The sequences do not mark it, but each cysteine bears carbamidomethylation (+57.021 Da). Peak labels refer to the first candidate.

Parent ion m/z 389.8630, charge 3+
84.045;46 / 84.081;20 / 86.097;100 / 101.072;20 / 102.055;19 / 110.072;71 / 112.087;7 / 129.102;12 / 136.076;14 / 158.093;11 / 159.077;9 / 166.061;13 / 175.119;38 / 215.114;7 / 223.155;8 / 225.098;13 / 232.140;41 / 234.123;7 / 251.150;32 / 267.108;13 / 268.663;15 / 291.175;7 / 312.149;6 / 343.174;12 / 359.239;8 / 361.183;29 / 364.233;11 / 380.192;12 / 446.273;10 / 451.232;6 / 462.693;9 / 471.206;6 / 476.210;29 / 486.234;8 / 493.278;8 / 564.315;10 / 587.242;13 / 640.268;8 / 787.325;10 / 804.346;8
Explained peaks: 175.119: y1 | 232.140: y2 | 361.183: y3 | 476.210: y4 | 804.346: y7 | 471.206: y8^2+ | 364.233: b3 | 493.278: b4 | 564.315: b5 | 158.093: y1-NH3 | 215.114: y2-NH3 | 343.174: y3-H2O | 587.242: y5-NH3 | 787.325: y7-NH3 | 462.693: y8-NH3^2+ | 223.155: int LH-CO | 251.150: int LH | 267.108: int HE | 380.192: int LHE | 451.232: int LHEA | 84.045: imm. E-H2O | 86.097: imm. L/I | 101.072: imm. Q | 102.055: imm. E | 110.072: imm. H | 112.087: imm. R-NH3
Candidates, best first:
  LLHEAQDEGR, almost certain
PTMs: none | Formula: C48H78N16O18 | Calculated mass: 1166.5680 Da | Cleavages seen: 8 of 9 | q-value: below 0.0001 | From protein: DEAD-box ATP-dependent RNA helicase RhpA (deaD, Q1D5I0)

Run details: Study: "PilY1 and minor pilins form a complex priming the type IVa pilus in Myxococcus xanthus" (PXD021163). Taxonomy: Myxococcus xanthus DK 1622. Recorded for this sample: strain: DK1622 derivative. Proteolysis: trypsin. Acquisition instrument: Q Exactive.